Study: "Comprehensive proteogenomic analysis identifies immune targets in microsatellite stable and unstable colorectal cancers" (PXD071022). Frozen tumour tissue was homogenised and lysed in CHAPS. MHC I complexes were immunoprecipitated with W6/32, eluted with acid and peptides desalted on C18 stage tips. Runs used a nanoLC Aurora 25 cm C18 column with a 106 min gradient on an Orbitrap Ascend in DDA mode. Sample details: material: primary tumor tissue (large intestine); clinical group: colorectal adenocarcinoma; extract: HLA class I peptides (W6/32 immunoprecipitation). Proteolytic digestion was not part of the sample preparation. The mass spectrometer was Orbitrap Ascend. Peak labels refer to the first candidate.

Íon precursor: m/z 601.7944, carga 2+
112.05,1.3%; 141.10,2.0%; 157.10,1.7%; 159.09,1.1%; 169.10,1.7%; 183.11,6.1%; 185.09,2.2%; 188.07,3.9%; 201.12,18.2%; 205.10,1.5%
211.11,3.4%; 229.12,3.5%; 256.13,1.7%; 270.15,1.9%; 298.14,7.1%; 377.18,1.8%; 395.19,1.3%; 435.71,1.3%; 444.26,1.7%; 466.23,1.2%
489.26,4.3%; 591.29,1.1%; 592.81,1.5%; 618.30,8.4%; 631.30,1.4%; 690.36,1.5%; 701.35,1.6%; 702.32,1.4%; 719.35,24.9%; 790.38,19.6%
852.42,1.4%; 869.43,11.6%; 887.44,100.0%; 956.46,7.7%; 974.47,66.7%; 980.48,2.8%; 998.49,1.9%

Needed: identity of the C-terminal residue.
Tryptophan, W.

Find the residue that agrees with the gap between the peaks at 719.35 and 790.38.
The gap equals 71.03 and corresponds to alanine (A), which has a residue mass of 71.04.

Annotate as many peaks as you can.
m/z 141.10: int PA-CO
m/z 157.10: int SP-CO
m/z 159.09: imm(W)
m/z 169.10: int PA
m/z 185.09: int SP
m/z 201.12: a2+
m/z 205.10: y1+
m/z 211.11: b2-H2O+
m/z 229.12: b2+
m/z 256.13: int SPA
m/z 270.15: int PAT
m/z 298.14: b3-H2O+
m/z 395.19: b4-H2O+
m/z 435.71: b8++
m/z 466.23: b5-H2O+
m/z 489.26: y3+
m/z 618.30: y4+
m/z 702.32: y5-NH3+
m/z 719.35: y5+
m/z 790.38: y6+
m/z 852.42: b8-H2O+
m/z 869.43: y7-H2O+
m/z 887.44: y7+
m/z 956.46: y8-H2O+
m/z 974.47: y8+
m/z 980.48: b9-H2O+
m/z 998.49: b9+

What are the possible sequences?
EVSPATERQW
Est. probability: 99%
Could also be: none

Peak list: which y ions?
y1, y3, y4, y5, y6, y7 and y8.

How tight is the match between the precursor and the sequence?
The error is +1.2 ppm, given a calculated m/z of 601.7937.